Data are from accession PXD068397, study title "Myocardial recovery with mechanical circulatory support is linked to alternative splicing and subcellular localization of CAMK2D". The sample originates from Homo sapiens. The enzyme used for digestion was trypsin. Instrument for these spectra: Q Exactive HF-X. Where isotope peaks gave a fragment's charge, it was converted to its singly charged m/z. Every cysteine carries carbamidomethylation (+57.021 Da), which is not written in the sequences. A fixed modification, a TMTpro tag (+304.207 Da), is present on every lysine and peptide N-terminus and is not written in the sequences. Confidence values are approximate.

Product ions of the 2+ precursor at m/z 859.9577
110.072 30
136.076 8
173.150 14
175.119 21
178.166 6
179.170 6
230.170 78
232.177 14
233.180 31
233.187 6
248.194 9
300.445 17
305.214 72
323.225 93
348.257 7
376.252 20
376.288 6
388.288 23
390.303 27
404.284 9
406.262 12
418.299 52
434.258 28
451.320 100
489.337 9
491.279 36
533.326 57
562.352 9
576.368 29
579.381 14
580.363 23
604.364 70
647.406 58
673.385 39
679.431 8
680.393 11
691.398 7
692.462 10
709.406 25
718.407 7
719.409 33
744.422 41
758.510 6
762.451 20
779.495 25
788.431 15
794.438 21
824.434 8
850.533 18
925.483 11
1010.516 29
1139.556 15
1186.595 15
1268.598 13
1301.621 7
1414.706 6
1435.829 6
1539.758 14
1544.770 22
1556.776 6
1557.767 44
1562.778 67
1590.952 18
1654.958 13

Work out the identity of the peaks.
451.320 y1 +K, 580.363 y2 +E, 709.406 y3 +E, 824.434 y4 +D, 925.483 y5 +T, 1186.595 y7 +FN, 1301.621 y8 +D, 418.299 b1 +L, 533.326 b2 +D, 680.393 b3 +F, 794.438 b4 +N, 1010.516 b6 +TD, 1139.556 b7 +E, 1268.598 b8 +E, 562.352 y2-H2O, 691.398 y3-H2O, 390.303 a1, 305.214 cleaved tag

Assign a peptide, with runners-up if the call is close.
LDFNTDEEK [0.99]

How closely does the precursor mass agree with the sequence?
The error is -0.7 ppm, given a calculated m/z of 859.9583.

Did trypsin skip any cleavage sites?
No missed cleavages.

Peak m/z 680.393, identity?
The peak at m/z 680.393 is the ion b3, which here means the first 3 residues (LDF), charge 1+.